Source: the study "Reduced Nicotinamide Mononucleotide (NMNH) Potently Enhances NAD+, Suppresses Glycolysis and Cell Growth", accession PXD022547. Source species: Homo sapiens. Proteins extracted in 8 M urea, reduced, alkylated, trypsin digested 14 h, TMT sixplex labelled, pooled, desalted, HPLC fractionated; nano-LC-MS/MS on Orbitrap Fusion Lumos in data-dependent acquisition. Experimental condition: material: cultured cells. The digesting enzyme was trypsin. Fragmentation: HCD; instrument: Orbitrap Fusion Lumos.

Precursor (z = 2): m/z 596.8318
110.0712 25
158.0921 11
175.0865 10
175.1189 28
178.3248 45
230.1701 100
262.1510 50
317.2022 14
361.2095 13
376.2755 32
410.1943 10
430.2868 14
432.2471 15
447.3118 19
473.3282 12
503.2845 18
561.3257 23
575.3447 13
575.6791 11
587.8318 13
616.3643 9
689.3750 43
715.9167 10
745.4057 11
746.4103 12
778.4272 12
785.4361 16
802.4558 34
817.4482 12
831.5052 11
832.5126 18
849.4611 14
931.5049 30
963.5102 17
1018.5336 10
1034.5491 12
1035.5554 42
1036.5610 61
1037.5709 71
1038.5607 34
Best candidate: [+229.1629]-SLMQLESR (almost certain)
Mods: a TMT 6/10/11-plex tag on the N-terminus | Monoisotopic mass: 1191.6484 Da | Intensity explained: 40% | Backbone bonds with an ion: 7 of 7 | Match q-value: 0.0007 | From protein: Exonuclease 3'-5' domain-containing protein 2 (EXD2, Q9NVH0) | Precursor neutral mass: 1191.649 Da
Ions assigned: y1-NH3 158.09, y1 175.12, tag ion 230.17, y2 262.15, b1 317.20, b2 430.29, b3 561.33, parent-H2O^2+ 587.83, b4 689.38, b5-NH3 785.44, b5 802.46, b6 931.50, b7 1018.53